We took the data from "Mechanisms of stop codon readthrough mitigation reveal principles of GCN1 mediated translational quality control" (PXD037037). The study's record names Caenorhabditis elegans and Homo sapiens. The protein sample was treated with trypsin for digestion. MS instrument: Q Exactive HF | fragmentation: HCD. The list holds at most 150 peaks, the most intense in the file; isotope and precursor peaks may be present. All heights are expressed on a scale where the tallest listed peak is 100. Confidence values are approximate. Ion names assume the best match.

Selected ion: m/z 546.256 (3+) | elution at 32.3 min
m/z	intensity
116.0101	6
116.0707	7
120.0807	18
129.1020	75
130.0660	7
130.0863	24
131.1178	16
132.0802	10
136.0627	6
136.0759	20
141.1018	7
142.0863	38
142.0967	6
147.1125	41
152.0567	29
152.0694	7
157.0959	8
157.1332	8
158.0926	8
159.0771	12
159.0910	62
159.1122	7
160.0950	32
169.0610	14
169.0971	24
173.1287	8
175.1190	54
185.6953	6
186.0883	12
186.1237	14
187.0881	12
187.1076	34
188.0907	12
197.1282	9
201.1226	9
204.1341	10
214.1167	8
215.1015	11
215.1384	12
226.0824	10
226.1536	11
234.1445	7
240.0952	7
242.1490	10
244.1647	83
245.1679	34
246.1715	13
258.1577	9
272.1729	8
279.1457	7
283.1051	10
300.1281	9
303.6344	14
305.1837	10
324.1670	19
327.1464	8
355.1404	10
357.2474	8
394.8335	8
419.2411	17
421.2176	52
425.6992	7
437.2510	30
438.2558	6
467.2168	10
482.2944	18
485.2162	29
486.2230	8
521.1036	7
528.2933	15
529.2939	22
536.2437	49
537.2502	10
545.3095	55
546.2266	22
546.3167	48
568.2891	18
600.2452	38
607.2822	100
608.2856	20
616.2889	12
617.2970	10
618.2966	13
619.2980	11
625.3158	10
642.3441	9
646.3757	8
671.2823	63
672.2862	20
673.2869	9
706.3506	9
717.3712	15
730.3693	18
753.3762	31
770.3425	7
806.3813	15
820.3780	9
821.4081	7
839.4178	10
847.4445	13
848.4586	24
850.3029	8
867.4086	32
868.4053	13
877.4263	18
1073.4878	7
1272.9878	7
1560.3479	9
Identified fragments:
imm(Y) 136.0759
y1-NH3+ 158.0926
a1+ 159.1122
y1+ 175.1190
y2-CH4SO+ 258.1577
GQN internal 300.1281
b2+ 324.1670
b3-H2O+ 419.2411
y3-CH4SO+ 421.2176
b7-NH3++ 425.6992
b3+ 437.2510
b3+ isotope 438.2558
y3+ 485.2162
y3+ isotope 486.2230
y4-CH4SO+ 536.2437
y4-CH4SO+ isotope 537.2502
b4+ 568.2891
y4+ 600.2452
y5-CH4SO+ 607.2822
y5-CH4SO+ isotope 608.2856
b5+ 625.3158
y5+ 671.2823
y5+ isotope 672.2862
y5+ 2nd isotope 673.2869
y6-CH4SO+ 706.3506
b6+ 753.3762
y6+ 770.3425
a7+ 839.4178
b7+ 867.4086
b7+ isotope 868.4053
Candidates, best first: {"K[Carboxymethyl]HIMGQNVADYM[Oxidation]R": 0.75}
Measured neutral mass: 1635.746 Da